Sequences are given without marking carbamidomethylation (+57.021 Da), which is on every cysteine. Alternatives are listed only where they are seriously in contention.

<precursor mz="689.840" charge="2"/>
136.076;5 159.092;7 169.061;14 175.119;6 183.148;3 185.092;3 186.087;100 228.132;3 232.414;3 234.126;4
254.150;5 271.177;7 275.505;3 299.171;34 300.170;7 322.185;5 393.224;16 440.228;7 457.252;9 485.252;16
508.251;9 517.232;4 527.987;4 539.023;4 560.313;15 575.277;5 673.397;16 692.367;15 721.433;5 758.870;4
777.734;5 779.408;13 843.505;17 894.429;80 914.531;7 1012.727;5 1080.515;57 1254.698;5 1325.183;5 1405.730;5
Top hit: ANIWN(deam)SALDAFR, firm, 99%
PTMs: deamidation on N5; Calculated mass: 1377.6677 Da; Cleavages seen: 9 of 11; Organism: Homo sapiens; Precursor neutral mass: 1377.665 Da
Peak labels:
  186.087 b2
  894.429 y8
  1080.515 y9
  299.171 b3
  393.224 y3
  485.252 b4
  692.367 y6
  169.061 b2-NH3
  779.408 y7
  508.251 y4
  457.252 a4
  300.170 IW internal
  159.092 Imm-W
  271.177 a3
  175.119 y1
  322.185 y2

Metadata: Material from Homo sapiens was analysed. Proteolysis was carried out with trypsin. Dissociation method: HCD.